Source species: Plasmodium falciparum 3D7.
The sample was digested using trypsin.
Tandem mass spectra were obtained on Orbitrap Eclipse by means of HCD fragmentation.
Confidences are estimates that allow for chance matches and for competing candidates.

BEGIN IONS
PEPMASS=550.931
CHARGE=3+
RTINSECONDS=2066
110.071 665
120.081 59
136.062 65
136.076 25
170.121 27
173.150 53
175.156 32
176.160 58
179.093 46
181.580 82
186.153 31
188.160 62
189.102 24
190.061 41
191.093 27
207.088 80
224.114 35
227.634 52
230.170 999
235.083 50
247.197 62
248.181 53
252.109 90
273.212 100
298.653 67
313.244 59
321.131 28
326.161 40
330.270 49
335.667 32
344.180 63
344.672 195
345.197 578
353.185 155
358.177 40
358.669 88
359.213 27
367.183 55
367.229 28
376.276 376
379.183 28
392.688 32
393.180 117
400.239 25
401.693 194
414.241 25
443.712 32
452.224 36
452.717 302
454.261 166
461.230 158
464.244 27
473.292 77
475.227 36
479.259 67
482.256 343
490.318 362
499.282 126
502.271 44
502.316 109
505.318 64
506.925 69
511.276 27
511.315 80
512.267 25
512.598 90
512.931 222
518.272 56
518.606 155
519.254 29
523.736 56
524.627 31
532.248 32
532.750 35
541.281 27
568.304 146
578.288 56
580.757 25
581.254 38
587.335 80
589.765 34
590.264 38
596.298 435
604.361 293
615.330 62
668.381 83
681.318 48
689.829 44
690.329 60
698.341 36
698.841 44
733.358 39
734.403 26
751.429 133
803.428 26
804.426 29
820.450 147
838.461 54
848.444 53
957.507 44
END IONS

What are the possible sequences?
  (tmt)-DHNHS(ph)FNNK(tmt) | almost certain

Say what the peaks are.
376.28 y1 +K(tmt) | 490.32 y2 +N | 604.36 y3 +N | 751.43 y4 +F | 345.20 b1 +(tmt)-D | 482.26 b2 +H | 596.30 b3 +N | 298.65 b3(2+) | 733.36 b4 +H | 367.18 b4(2+) | 473.29 y2-NH3 | 587.34 y3-NH3 | 734.40 y4-NH3 | 820.45 y5-H3PO4 | 957.51 y6-H3PO4 | 479.26 y6-H3PO4(2+) | 464.24 b2-H2O | 578.29 b3-H2O | 358.18 b4-H2O(2+) | 358.67 b4-NH3(2+) | 401.69 b5-H3PO4(2+) | 475.23 b6-H3PO4(2+) | 532.25 b7-H3PO4(2+) | 454.26 a2 | 568.30 a3 | 518.27 prec-H3PO4(3+) | 224.11 int HN-CO | 252.11 int HN | 110.07 imm. H | 120.08 imm. F | 230.17 cleaved tag | 532.75 b7-H3PO4(2+) 13C

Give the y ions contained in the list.
y1, y2, y3 and y4.

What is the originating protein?
Chloroquine resistance marker protein (PF3D7_1343800, C0H5G6), residues 494 to 502.

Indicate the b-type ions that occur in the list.
b1, b2, b3 and b4.

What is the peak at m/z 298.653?
That's b3(2+) at m/z 298.653, in other words the first 3 residues (DHN), charge 2+.